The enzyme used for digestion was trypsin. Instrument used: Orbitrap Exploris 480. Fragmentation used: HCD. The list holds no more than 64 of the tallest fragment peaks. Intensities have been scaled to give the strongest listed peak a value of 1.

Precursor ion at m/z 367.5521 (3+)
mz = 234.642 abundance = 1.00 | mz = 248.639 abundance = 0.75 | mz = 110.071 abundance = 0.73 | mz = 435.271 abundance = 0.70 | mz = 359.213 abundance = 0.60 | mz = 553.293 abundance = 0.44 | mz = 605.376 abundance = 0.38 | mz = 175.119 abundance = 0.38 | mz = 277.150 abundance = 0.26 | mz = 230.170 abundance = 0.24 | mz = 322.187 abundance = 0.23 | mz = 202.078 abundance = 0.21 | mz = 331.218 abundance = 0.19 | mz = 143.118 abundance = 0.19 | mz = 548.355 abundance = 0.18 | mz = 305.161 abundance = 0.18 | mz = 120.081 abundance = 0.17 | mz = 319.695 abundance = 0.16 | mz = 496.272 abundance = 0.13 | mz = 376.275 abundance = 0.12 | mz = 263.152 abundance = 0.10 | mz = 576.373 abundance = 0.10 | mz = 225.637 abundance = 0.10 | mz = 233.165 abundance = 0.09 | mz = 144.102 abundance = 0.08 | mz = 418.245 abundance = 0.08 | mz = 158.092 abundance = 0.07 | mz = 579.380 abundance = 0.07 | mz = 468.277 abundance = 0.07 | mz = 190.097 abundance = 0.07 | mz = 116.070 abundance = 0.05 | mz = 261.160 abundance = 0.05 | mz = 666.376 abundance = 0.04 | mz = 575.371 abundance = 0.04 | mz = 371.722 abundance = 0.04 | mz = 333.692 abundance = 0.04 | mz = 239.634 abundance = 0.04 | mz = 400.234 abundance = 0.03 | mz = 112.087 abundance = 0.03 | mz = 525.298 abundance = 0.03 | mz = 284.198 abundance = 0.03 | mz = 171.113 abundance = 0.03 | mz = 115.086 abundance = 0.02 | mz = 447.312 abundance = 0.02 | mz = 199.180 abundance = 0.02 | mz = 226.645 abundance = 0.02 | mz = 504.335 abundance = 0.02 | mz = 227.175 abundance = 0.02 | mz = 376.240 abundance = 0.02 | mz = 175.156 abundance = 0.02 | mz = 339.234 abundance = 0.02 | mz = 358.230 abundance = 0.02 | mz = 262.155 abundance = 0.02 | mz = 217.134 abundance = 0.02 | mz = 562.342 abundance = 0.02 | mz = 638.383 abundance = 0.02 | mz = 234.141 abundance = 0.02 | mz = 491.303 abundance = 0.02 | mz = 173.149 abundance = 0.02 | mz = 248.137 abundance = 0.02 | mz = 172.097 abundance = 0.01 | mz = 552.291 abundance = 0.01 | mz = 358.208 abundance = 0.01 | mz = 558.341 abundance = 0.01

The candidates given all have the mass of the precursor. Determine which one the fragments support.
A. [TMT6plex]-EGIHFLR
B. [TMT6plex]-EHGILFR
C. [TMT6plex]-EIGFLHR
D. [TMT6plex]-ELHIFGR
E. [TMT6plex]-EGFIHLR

Answer: B
Matching the b and y ions to the spectrum gives 6 for A, 13 for B, 3 for C, 3 for D and 3 for E.

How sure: 99%
Identified fragments:
  175.119 y1
  322.187 y2
  435.271 y3
  548.355 y4
  605.376 y5
  371.722 y6^2+
  359.213 b1
  496.272 b2
  248.639 b2^2+
  553.293 b3
  277.150 b3^2+
  666.376 b4
  333.692 b4^2+
  158.092 y1-NH3
  305.161 y2-NH3
  418.245 y3-NH3
  239.634 b2-H2O^2+
  331.218 a1
  468.277 a2
  525.298 a3
  638.383 a4
  143.118 internal-GI-CO
  171.113 internal-GI
  199.180 internal-IL-CO
  227.175 internal-IL
  233.165 internal-LF-CO
  261.160 internal-LF
  284.198 internal-GIL
  110.071 imm H
  112.087 imm R-NH3
  120.081 imm F
  230.170 cleaved tag